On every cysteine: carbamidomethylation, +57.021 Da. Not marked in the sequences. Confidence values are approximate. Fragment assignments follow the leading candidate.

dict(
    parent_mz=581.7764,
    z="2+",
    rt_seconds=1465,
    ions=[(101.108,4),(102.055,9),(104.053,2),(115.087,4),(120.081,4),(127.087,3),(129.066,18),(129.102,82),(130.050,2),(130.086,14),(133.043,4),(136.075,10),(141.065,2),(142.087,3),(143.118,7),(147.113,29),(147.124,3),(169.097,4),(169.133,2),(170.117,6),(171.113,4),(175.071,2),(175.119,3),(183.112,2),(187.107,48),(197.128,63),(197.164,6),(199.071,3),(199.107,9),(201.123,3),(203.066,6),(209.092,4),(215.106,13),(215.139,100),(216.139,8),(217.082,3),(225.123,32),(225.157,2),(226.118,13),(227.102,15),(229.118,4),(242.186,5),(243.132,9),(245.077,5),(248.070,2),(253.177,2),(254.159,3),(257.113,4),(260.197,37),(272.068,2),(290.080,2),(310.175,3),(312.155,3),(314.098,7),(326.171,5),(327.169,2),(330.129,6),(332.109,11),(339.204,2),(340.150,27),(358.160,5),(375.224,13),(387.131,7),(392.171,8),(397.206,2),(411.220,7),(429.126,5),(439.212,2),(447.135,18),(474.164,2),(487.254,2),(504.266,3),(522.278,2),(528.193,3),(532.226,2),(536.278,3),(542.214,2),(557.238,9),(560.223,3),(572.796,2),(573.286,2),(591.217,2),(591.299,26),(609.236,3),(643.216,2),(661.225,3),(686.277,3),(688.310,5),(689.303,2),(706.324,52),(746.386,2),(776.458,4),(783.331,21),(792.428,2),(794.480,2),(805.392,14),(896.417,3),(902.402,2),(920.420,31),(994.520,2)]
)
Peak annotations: y1 +K 147.11 | y2 +L 260.20 | y3 +D 375.22 | y4 +E 504.27 | y5 +S 591.30 | y6 +D 706.32 | y7 +V 805.39 | y8 +D 920.42 | b2 +EI 243.13 | b3 +D 358.16 | y1-18 129.10 | y1-17 130.09 | y5-18 573.29 | y6-18 688.31 | y6-17 689.30 | y8-18 902.40 | b2-18 225.12 | b3-18 340.15 | a1 102.06 | a2 215.14 | int. DS-28 175.07 | int. SE-18 199.07 | int. ID-28 201.12 | int. DS 203.07 | int. SE 217.08 | int. ID 229.12 | int. ED 245.08 | int. DSE-18 314.10 | int. DVD 330.13 | int. DSE 332.11 | int. DSED 447.14 | imm. K 101.11
Best match: EIDVDSEDLK (0.99)
Mods: none
Elemental formula: C48H79N11O22
Theoretical neutral mass: 1161.5401 Da
Backbone bonds with an ion: 8 of 9
Protein: Kininogen-1 (LOC106613935, A0A1S3T6N2)
Observed mass: 1161.538 Da
Residues whose order the peaks leave open: E1-I2
Apparently also in the isolation window: KIECSKPEVLNKLPECSYK [z=4] - b2 242.19 | y2 310.18 | y3 397.21 | y4 557.24 | y5 686.28 | b6 746.39 | y6 783.33 | y7 896.42

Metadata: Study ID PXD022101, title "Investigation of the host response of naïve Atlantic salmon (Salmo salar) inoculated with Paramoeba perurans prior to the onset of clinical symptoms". This one is from Salmo salar. Recorded for this sample: material: blood serum. Enzyme used for proteolysis: trypsin. Note that the data were acquired on Q Exactive with HCD fragmentation.